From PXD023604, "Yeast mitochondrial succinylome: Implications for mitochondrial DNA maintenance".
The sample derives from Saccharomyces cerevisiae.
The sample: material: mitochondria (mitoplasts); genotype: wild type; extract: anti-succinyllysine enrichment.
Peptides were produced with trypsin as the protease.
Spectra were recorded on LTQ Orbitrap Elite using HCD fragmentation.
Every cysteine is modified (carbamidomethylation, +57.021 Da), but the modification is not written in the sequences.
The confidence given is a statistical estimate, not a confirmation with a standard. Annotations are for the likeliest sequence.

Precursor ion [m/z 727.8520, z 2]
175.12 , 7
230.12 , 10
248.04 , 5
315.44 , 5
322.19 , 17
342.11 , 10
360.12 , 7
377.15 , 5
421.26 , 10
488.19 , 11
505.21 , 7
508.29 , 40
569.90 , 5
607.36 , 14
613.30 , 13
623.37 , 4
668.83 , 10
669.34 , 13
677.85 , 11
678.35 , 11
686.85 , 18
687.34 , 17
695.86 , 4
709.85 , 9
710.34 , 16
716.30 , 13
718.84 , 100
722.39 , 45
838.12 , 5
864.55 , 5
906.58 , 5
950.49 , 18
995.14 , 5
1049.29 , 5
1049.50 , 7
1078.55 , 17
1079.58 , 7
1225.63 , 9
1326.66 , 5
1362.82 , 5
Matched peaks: 175.12 is y1 | 322.19 is y2 | 421.26 is y3 | 508.29 is y4 | 607.36 is y5 | 722.39 is y6 | 950.49 is y7 | 1078.55 is y8 | 613.30 is y9++ | 1326.66 is y10 | 230.12 is b2 | 377.15 is b3 | 505.21 is b4 | 360.12 is b3-NH3 | 488.19 is b4-NH3 | 716.30 is b5-NH3 | 718.84 is p-H2O++
Possible identities:
  QTM[+15.9949]QK[+100.0160]DVSVFR (almost certain)
Modifications: oxidation on M3 and succinylation on K5
Error: +1.6 ppm
Bonds covered: 10 of 10
Source protein: Succinate dehydrogenase [ubiquinone] flavoprotein subunit, mitochondrial (SDH1, Q00711)
Residues: 510-520
Taxon: Saccharomyces cerevisiae